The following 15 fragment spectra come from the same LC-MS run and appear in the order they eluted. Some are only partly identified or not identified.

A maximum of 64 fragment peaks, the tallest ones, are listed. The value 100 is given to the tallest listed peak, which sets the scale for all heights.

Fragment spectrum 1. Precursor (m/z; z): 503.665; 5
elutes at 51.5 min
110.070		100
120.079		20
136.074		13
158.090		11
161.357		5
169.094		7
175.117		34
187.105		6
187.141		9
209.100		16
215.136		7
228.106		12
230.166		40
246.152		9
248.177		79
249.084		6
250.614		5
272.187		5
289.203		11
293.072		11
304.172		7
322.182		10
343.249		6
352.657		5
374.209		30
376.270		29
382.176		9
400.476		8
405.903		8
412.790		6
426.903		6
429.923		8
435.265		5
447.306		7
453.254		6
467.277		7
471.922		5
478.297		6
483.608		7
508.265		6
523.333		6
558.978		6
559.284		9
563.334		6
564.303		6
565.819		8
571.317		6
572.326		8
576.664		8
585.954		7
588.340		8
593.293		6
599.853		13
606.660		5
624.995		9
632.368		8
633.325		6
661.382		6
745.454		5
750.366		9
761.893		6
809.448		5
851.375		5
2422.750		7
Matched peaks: nothing assigned
Best candidate: none found

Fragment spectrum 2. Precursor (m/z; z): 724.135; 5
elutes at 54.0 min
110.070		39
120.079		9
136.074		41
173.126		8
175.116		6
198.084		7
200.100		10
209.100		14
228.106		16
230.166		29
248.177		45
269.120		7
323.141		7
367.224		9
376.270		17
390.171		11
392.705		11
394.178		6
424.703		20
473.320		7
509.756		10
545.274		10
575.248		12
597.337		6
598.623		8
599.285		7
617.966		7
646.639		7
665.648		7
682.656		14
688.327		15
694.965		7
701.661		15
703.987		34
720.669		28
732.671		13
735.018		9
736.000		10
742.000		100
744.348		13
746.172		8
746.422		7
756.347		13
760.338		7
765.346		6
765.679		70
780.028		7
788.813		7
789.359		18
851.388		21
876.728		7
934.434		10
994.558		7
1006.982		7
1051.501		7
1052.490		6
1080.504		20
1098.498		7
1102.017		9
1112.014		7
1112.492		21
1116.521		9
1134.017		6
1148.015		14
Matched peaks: nothing assigned
Best candidate: unidentified

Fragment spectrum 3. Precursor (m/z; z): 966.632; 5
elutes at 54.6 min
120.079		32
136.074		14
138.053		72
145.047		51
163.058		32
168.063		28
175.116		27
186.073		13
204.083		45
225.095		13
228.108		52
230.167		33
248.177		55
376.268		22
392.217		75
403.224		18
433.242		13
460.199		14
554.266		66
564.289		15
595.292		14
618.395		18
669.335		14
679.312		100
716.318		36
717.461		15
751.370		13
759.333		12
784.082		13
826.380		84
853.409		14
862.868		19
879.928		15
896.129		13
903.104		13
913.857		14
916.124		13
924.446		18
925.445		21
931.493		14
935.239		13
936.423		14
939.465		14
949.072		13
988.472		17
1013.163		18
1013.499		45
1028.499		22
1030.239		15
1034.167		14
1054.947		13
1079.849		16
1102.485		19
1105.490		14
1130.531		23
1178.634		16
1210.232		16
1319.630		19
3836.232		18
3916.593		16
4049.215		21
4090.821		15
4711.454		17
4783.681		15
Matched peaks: nothing assigned
Best candidate: unknown

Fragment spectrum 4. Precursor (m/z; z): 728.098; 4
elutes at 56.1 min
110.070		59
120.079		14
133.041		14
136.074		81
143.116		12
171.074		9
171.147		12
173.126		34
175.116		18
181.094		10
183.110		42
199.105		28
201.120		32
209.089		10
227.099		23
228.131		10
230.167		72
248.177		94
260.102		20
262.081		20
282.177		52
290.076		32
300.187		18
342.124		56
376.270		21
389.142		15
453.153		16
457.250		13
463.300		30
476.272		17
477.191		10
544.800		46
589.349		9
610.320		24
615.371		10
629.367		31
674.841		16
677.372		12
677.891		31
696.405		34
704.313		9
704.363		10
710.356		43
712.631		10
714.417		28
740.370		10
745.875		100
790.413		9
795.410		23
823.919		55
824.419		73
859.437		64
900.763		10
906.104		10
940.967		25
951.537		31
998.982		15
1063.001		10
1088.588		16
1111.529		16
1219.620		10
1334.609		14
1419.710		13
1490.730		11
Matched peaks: nothing assigned
Best candidate: unassigned

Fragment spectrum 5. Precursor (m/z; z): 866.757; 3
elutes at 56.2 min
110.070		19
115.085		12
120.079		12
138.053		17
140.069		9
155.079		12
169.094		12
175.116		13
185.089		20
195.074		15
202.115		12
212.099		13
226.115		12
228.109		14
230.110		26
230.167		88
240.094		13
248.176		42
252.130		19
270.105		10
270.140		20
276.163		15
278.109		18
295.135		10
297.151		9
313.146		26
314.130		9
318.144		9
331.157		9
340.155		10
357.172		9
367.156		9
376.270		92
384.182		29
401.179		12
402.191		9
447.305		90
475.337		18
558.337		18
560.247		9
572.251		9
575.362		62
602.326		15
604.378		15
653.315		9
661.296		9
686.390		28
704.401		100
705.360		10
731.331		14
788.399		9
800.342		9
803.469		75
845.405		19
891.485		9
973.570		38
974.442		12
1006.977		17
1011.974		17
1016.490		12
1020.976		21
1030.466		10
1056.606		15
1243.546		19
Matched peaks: nothing assigned
Best candidate: not identified

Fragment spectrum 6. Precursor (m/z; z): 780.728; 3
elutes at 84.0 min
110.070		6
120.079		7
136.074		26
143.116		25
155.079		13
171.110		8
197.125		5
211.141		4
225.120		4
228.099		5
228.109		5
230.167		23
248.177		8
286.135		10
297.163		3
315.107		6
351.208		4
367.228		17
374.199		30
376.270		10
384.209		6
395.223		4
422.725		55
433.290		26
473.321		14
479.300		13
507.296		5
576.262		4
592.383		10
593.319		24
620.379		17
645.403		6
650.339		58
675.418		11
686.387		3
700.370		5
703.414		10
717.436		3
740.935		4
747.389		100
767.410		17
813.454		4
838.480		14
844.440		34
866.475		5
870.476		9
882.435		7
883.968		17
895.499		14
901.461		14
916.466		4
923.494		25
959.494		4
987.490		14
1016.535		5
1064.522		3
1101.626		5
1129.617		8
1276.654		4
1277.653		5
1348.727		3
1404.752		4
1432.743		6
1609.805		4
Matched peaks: 376.270 -> y1 +K[TMT6plex]; 433.290 -> y2 +G; 593.319 -> y3 +C[Carbamidomethyl]; 297.163 -> y3²⁺; 987.490 -> y17²⁺; 367.228 -> b1 +[TMT6plex]-H; 747.389 -> y5-H2O; 374.199 -> y5-H2O²⁺; 110.070 -> imm H; 120.079 -> imm F; 230.167 -> tag ion
Best candidate: [TMT6plex]-HPAAPPGGRPFTC[Carbamidomethyl]ATC[Carbamidomethyl]GK[TMT6plex] (0.40) or something else (0.60)

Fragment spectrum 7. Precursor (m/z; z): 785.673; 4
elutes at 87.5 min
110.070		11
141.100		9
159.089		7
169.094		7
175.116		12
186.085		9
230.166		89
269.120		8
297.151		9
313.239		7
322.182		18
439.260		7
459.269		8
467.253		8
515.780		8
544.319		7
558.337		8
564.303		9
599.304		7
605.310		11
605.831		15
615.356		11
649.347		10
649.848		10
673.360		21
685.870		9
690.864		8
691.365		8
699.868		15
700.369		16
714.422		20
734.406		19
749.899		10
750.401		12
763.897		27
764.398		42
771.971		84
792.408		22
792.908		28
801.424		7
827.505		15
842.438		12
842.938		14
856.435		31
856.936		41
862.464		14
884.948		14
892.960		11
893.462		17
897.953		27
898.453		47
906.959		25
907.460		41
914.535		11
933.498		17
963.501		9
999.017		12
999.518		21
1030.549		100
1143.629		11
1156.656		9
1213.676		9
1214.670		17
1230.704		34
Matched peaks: nothing assigned
Best candidate: unidentified

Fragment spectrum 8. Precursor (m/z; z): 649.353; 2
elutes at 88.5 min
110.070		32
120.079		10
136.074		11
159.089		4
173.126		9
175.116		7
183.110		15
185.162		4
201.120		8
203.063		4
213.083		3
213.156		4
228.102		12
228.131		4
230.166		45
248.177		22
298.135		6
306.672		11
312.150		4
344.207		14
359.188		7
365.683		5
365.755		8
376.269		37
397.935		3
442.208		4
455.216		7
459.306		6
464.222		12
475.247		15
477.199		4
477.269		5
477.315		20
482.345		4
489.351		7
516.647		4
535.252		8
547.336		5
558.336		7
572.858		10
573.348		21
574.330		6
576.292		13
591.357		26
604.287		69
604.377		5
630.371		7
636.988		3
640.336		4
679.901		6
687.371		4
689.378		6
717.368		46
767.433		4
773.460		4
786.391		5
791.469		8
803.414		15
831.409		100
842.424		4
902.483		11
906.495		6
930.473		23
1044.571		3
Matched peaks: nothing assigned
Best candidate: not identified

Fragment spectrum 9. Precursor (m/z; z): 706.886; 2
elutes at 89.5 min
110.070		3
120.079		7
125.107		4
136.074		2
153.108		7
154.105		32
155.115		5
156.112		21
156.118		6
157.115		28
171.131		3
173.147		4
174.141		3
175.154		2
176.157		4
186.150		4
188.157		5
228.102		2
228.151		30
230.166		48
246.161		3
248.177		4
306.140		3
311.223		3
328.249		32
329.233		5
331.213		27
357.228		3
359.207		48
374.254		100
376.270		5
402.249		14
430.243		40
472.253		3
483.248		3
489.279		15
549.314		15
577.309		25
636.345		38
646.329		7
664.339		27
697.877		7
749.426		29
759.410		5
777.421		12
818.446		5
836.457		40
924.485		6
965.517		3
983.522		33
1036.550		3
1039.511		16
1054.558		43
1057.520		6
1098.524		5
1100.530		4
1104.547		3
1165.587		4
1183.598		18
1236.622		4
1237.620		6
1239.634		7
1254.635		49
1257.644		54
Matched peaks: 376.270 -> y1 +K[TMT6plex]; 749.426 -> y5; 836.457 -> y6 +S; 983.522 -> y7 +F; 1054.558 -> y8 +A; 359.207 -> b1 +[TMT6plex]-E; 430.243 -> b2 +A; 577.309 -> b3 +F; 664.339 -> b4 +S; 818.446 -> y6-H2O; 965.517 -> y7-H2O; 1036.550 -> y8-H2O; 646.329 -> b4-H2O; 331.213 -> a1; 402.249 -> a2; 549.314 -> a3; 636.345 -> a4; 697.877 -> precursor-H2O²⁺; 306.140 -> int. AFS; 120.079 -> imm F; 230.166 -> tag ion
Best candidate: [TMT6plex]-EAFSSQGTK[TMT6plex] (0.30) or something else (0.70)

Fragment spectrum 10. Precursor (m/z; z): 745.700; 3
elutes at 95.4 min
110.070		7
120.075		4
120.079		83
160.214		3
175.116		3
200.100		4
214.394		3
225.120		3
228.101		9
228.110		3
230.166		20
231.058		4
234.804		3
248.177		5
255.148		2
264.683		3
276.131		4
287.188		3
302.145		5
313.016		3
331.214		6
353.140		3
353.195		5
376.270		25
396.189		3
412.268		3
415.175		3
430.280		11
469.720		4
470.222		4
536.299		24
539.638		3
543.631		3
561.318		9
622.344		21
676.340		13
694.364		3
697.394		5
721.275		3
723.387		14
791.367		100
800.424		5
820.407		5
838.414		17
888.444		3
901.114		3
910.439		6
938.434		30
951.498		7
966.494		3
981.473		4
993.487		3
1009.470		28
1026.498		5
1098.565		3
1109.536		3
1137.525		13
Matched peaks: nothing assigned
Best candidate: unidentified

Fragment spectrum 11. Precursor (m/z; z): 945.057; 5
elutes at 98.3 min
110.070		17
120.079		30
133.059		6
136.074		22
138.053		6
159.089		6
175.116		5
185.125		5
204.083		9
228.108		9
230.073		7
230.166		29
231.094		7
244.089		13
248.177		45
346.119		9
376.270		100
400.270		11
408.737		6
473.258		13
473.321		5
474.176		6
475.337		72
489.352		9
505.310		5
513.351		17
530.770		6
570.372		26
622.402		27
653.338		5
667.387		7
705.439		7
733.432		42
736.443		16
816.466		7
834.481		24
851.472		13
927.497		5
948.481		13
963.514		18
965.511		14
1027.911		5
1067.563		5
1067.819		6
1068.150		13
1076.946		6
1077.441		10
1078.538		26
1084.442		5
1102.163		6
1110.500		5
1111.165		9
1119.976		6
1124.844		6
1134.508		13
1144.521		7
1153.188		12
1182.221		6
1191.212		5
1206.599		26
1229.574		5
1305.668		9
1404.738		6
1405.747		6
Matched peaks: nothing assigned
Best candidate: no peptide assigned

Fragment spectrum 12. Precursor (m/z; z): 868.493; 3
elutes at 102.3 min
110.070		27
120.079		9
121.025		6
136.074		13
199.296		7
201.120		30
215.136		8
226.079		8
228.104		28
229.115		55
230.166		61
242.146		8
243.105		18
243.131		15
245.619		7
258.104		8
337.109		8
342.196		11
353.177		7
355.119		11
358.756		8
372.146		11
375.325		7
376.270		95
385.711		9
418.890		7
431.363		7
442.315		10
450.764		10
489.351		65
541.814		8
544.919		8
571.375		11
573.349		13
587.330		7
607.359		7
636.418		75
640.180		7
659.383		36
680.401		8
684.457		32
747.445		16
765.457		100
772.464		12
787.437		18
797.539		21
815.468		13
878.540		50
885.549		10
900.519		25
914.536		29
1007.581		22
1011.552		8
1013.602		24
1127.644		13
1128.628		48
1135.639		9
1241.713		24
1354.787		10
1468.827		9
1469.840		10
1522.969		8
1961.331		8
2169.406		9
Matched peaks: nothing assigned
Best candidate: no confident match

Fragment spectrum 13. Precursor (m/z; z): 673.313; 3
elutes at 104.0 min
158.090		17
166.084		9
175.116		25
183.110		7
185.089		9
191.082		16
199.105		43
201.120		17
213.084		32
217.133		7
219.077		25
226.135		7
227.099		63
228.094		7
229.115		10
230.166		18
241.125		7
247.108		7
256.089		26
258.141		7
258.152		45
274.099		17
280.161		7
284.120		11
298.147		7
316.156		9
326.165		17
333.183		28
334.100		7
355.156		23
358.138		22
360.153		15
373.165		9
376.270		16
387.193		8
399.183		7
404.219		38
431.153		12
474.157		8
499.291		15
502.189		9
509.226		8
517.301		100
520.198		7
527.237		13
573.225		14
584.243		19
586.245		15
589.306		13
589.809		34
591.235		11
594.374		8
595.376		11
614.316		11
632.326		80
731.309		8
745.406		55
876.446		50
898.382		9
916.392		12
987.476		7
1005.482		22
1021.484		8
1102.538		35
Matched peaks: nothing assigned
Best candidate: unknown

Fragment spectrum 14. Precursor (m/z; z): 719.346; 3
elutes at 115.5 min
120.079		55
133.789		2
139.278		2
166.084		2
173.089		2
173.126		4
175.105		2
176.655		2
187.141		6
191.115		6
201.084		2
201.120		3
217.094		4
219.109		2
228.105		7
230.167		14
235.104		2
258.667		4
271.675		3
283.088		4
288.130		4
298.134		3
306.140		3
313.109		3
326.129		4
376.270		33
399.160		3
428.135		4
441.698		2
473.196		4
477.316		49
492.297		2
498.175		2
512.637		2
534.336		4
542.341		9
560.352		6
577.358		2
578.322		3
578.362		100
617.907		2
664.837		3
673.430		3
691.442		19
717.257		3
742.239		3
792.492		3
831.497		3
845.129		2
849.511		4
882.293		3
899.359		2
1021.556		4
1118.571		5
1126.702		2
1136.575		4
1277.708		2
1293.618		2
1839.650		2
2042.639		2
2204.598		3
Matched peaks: nothing assigned
Best candidate: no reliable match

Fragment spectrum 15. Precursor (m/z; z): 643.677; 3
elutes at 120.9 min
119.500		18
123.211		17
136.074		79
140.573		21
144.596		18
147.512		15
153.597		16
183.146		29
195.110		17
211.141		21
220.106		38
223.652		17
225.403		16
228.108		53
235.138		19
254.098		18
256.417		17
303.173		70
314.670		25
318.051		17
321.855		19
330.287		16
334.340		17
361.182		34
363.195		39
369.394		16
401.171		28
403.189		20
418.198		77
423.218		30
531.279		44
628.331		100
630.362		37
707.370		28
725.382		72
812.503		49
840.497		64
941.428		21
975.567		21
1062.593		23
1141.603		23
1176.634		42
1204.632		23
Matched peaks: nothing assigned
Best candidate: unidentified

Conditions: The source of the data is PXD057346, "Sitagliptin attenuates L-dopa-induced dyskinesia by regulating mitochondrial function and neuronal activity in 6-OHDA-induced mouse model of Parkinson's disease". The analysed material came from Mus musculus. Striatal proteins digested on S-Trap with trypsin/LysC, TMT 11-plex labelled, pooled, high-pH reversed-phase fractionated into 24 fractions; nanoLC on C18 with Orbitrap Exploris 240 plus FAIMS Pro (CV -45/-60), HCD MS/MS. Conditions of this sample: run type: fraction series; material: striatum; mixed conditions: vehicle + L-dopa and sitagliptin + L-dopa; fraction: fraction 07. Proteins were digested with trypsin. Spectra were recorded on Orbitrap Exploris 240 using HCD fragmentation.